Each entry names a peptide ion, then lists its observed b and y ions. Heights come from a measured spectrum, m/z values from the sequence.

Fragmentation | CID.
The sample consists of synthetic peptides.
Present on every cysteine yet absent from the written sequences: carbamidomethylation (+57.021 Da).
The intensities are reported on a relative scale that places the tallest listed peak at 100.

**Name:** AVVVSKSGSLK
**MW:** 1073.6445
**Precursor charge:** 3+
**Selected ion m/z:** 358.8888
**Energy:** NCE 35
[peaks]
	130.602:1 <y_2^2+>
	147.113:2 <y_1>
	171.113:10 <b_2>
	246.145:1 <y_5^2+>
	270.181:2 <b_3>
	292.692:1 <b_6^2+>
	336.208:2 <b_7^2+>
	347.229:2 <y_3>
	403.243:14 <y_8^2+>
	408.235:3 <b_9^2+>
	452.777:100 <y_9^2+>
	464.777:4 <b_10^2+>
	491.282:2 <y_5>
	502.311:2 <y_10^2+>
$$$$

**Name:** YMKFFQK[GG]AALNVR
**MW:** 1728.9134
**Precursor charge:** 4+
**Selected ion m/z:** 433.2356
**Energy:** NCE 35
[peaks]
	175.119:7 <y_1>
	194.619:2 <y_3^2+>
	251.161:10 <y_4^2+>
	274.187:30 <y_2>
	285.641:1 <b_4^2+>
	286.679:6 <y_5^2+>
	295.111:18 <b_2>
	295.847:4 <y_7^3+>
	322.198:5 <y_6^2+>
	338.533:8 <y_8^3+>
	359.175:4 <b_5^2+>
	363.185:4 <b_7^3+>
	386.864:24 <b_8^3+>
	388.230:100 <y_3>
	410.543:32 <b_9^3+>
	423.206:36 <b_3>
	436.579:1 <y_10^3+>
	443.267:43 <y_7^2+>
	448.237:19 <b_10^3+>
	479.277:68 <y_11^3+>
	486.252:6 <b_11^3+>
	501.314:72 <y_4>
	507.296:10 <y_8^2+>
	519.275:5 <b_12^3+>
	522.957:88 <y_12^3+>
	544.273:8 <b_7^2+>
	570.274:5 <b_4>
	572.352:46 <y_5>
	579.792:6 <b_8^2+>
	580.830:4 <y_9^2+>
	615.310:16 <b_9^2+>
	643.389:10 <y_6>
	654.365:7 <y_10^2+>
	671.852:5 <b_10^2+>
	717.343:3 <b_5>
	718.412:3 <y_11^2+>
	728.874:1 <b_11^2+>
	845.401:2 <b_6>
$$$$

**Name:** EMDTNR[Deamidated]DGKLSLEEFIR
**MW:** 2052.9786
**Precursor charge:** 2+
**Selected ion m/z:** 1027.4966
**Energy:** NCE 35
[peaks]
	435.271:1 <y_3>
	564.314:3 <y_4>
	693.357:2 <y_5>
	806.441:2 <y_6>
	839.942:7 <y_14^2+>
	863.320:1 <b_7>
	893.473:6 <y_7>
	897.455:2 <y_15^2+>
	962.975:2 <y_16^2+>
	1006.557:100 <y_8>
	1191.673:10 <y_10>
	1306.700:12 <y_11>
$$$$

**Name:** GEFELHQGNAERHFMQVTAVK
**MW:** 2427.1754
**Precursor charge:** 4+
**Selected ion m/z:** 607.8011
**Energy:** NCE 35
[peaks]
	187.071:1 <b_2>
	334.140:1 <b_3>
	406.225:1 <y_10^3+>
	551.590:3 <b_14^3+>
	572.626:2 <y_15^3+>
	576.266:1 <b_5>
	595.271:2 <b_15^3+>
	618.313:5 <y_16^3+>
	637.957:2 <b_16^3+>
	645.393:2 <y_6>
	656.007:12 <y_17^3+>
	673.356:1 <y_11^2+>
	699.022:15 <y_18^3+>
	708.874:2 <y_12^2+>
	748.044:100 <y_19^3+>
	753.348:3 <b_13^2+>
	794.407:2 <y_14^2+>
	858.436:2 <y_15^2+>
$$$$

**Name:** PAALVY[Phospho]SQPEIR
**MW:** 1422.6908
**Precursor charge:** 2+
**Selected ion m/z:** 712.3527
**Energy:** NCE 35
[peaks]
	240.134:26 <b_3>
	288.203:11 <y_2>
	353.218:28 <b_4>
	417.246:3 <y_3>
	452.287:23 <b_5>
	514.298:70 <y_4>
	536.247:5 <y_8^2+>
	592.789:11 <y_9^2+>
	628.308:10 <y_10^2+>
	642.357:13 <y_5>
	663.826:3 <y_11^2+>
	695.316:24 <b_6>
	729.389:32 <y_6>
	782.348:6 <b_7>
	910.407:34 <b_8>
	972.419:100 <y_7>
	1007.460:2 <b_9>
	1071.487:74 <y_8>
	1136.502:9 <b_10>
	1184.571:32 <y_9>
	1249.586:9 <b_11>
	1255.608:14 <y_10>
	1326.645:1 <y_11>
$$$$

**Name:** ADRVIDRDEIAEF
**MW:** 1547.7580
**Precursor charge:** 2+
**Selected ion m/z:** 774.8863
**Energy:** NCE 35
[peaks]
	343.172:5 <b_3>
	413.730:2 <b_7^2+>
	442.241:5 <b_4>
	471.244:28 <b_8^2+>
	497.727:1 <y_8^2+>
	535.765:22 <b_9^2+>
	554.269:2 <y_9^2+>
	555.325:6 <b_5>
	592.307:8 <b_10^2+>
	608.293:12 <y_5>
	627.826:13 <b_11^2+>
	670.352:69 <b_6>
	681.854:100 <y_11^2+>
	692.347:49 <b_12^2+>
	723.320:2 <y_6>
	739.368:6 <y_12^2+>
	826.453:2 <b_7>
	879.421:60 <y_7>
	941.480:7 <b_8>
	994.448:6 <y_8>
	1107.532:4 <y_9>
	1206.600:6 <y_10>
$$$$

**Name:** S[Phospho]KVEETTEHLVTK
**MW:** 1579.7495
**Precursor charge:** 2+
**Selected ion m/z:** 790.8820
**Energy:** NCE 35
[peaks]
	248.160:20 <y_2>
	296.101:11 <b_2>
	347.229:23 <y_3>
	363.711:7 <y_6^2+>
	377.655:6 <b_6^2+>
	395.169:10 <b_3>
	414.235:3 <y_7^2+>
	428.178:5 <b_7^2+>
	460.313:25 <y_4>
	492.700:8 <b_8^2+>
	524.212:11 <b_4>
	529.280:42 <y_9^2+>
	561.229:9 <b_9^2+>
	593.801:2 <y_10^2+>
	597.372:52 <y_5>
	617.771:23 <b_10^2+>
	643.335:33 <y_11^2+>
	653.254:4 <b_5>
	707.383:66 <y_12^2+>
	717.829:40 <b_12^2+>
	726.414:86 <y_6>
	754.302:29 <b_6>
	827.462:50 <y_7>
	855.350:4 <b_7>
	928.510:74 <y_8>
	984.392:3 <b_8>
	1057.552:62 <y_9>
	1121.451:14 <b_9>
	1186.595:100 <y_10>
	1234.535:13 <b_10>
	1285.663:84 <y_11>
	1333.604:26 <b_11>
$$$$

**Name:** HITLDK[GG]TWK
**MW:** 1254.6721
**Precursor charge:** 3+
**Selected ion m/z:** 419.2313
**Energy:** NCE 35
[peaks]
	147.113:29 <y_1>
	176.603:1 <b_3^2+>
	217.624:2 <y_3^2+>
	233.145:3 <b_4^2+>
	251.150:27 <b_2>
	290.658:12 <b_5^2+>
	333.192:83 <y_2>
	338.692:99 <y_4^2+>
	352.198:23 <b_3>
	396.206:32 <y_5^2+>
	411.727:27 <b_6^2+>
	434.240:100 <y_3>
	452.748:5 <y_6^2+>
	462.251:28 <b_7^2+>
	465.282:32 <b_4>
	503.272:26 <y_7^2+>
	555.291:46 <b_8^2+>
	559.814:15 <y_8^2+>
	580.309:100 <b_5>
	676.378:23 <y_4>
	791.405:13 <y_5>
	822.447:3 <b_6>
	923.495:1 <b_7>
	1005.536:1 <y_7>
$$$$

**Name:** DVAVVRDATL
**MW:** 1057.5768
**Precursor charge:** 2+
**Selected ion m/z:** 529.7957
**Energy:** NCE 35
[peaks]
	215.103:23 <b_2>
	233.150:26 <y_2>
	286.140:36 <b_3>
	288.161:3 <y_5^2+>
	304.187:2 <y_3>
	320.692:2 <b_6^2+>
	378.206:4 <b_7^2+>
	385.208:49 <b_4>
	387.229:5 <y_7^2+>
	413.725:15 <b_8^2+>
	419.214:7 <y_4>
	422.748:19 <y_8^2+>
	464.248:100 <b_9^2+>
	472.282:20 <y_9^2+>
	484.277:30 <b_5>
	575.315:23 <y_5>
	640.378:12 <b_6>
	674.383:82 <y_6>
	755.405:4 <b_7>
	773.452:27 <y_7>
	826.442:61 <b_8>
	844.489:53 <y_8>
	927.489:36 <b_9>
$$$$